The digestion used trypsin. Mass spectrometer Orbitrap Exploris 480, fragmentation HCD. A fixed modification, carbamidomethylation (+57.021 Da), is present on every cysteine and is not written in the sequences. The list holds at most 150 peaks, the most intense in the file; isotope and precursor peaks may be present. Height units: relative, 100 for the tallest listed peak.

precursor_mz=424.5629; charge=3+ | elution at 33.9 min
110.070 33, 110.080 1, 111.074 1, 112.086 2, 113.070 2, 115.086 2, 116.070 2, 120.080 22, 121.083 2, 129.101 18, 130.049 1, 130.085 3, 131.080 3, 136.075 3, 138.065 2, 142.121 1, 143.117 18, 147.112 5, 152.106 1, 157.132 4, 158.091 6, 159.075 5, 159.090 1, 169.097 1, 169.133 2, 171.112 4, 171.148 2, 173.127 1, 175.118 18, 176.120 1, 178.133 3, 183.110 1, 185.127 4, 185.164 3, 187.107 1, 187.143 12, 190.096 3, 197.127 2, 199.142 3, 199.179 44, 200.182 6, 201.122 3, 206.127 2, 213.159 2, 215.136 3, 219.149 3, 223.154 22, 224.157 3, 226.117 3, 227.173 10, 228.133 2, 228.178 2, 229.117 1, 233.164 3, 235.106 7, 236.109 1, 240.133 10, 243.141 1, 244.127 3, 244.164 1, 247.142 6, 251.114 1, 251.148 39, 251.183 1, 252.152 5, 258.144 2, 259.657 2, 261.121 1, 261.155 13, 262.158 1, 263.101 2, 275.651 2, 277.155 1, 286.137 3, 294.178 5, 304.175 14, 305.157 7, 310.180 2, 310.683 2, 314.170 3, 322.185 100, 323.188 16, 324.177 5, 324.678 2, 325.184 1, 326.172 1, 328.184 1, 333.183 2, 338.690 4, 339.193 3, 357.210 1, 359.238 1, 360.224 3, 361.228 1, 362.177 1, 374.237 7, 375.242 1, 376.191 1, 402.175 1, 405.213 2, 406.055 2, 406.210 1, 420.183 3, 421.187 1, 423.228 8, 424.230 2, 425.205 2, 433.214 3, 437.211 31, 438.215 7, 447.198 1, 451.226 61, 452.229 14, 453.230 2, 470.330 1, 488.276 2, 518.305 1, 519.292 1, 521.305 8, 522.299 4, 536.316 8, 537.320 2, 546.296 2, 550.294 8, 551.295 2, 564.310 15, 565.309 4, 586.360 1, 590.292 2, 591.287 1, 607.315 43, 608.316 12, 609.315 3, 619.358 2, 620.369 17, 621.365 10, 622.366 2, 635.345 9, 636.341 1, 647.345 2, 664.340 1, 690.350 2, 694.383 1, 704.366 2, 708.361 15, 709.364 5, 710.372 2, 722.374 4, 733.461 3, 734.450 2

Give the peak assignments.
| m/z | ion |
|---|---|
| 175.118 | y1 +R |
| 437.211 | y3 +DF |
| 550.294 | y4 +I |
| 275.651 | y4++ |
| 607.315 | y5 +G |
| 708.361 | y6 +T |
| 251.148 | b2 +HL |
| 322.185 | b3 +A |
| 451.226 | b4 +E |
| 226.117 | b4++ |
| 564.310 | b5 +I |
| 333.183 | b6++ +T |
| 722.374 | b7 +G |
| 158.091 | y1-NH3 |
| 305.157 | y2-NH3 |
| 420.183 | y3-NH3 |
| 590.292 | y5-NH3 |
| 690.350 | y6-H2O |
| 304.175 | b3-H2O |
| 433.214 | b4-H2O |
| 546.296 | b5-H2O |
| 647.345 | b6-H2O |
| 324.177 | b6-H2O++ |
| 704.366 | b7-H2O |
| 223.154 | a2 |
| 423.228 | a4 |
| 536.316 | a5 |
| 694.383 | a7 |
| 636.341 | parent++ |
| 131.080 | int TG-CO |
| 143.117 | int GI-CO |
| 157.132 | int LA-CO |
| 159.075 | int TG |
| 171.112 | int GI |
| 185.127 | int LA |
| 187.143 | int IT-CO |
| 197.127 | int IT-H2O |
| 201.122 | int ID-CO |
| 215.136 | int IT |
| 229.117 | int ID |
| 235.106 | int DF-CO |
| 263.101 | int DF |
| 286.137 | int GID |
| 314.170 | int LAE |
| 110.070 | imm H |
| 112.086 | imm R-NH3 |
| 120.080 | imm F |
| 111.074 | imm H M+1 |
| 121.083 | imm F M+1 |
| 176.120 | y1 M+1 |
| 224.157 | a2 M+1 |
| 236.109 | int DF-CO M+1 |
| 252.152 | b2 M+1 |
| 323.188 | b3 M+1 |
| 324.678 | b6-H2O++ M+1 |
| 421.187 | y3-NH3 M+1 |
| 424.230 | a4 M+1 |
| 438.215 | y3 M+1 |
| 452.229 | b4 M+1 |
| 453.230 | b4 M+2 |
| 537.320 | a5 M+1 |
| 551.295 | y4 M+1 |
| 565.309 | b5 M+1 |
| 608.316 | y5 M+1 |
| 609.315 | y5 M+2 |
| 709.364 | y6 M+1 |
| 710.372 | y6 M+2 |

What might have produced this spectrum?
HLAEITGIDFR (99%)

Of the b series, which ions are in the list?
b2, b3, b4, b5, b6 and b7.

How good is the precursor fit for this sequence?
Against the calculated m/z of 424.5629, the error is -0.1 ppm.

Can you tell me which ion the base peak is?
The signal at m/z 322.185 is annotated b3: the first 3 residues (HLA), charge 1+.

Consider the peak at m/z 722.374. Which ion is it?
The annotation at m/z 722.374 is b7, which stands for the first 7 residues (HLAEITG), charge 1+.